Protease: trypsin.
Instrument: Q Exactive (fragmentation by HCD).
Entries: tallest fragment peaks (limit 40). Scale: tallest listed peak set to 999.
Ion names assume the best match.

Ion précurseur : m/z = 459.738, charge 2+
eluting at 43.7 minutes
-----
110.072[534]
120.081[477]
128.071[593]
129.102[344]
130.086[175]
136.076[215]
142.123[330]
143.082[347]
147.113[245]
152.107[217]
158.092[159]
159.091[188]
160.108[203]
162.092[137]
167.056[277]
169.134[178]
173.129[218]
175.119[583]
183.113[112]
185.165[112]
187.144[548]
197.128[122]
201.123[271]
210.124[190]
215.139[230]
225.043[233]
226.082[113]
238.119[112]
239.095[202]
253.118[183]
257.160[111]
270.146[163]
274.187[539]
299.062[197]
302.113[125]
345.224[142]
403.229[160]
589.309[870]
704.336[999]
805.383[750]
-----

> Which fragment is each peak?
y1+ (175.119), y2+ (274.187), y3+ (403.229), y4+ (589.309), y5+ (704.336), y6+ (805.383), b2+ (215.139), y1-NH3+ (158.092), y2-NH3+ (257.160), b2-H2O+ (197.128), a2+ (187.144), int. DW (302.113), immonium W (159.091)

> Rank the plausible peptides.
#1 LTDWEVR (99%)

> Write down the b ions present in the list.
b2.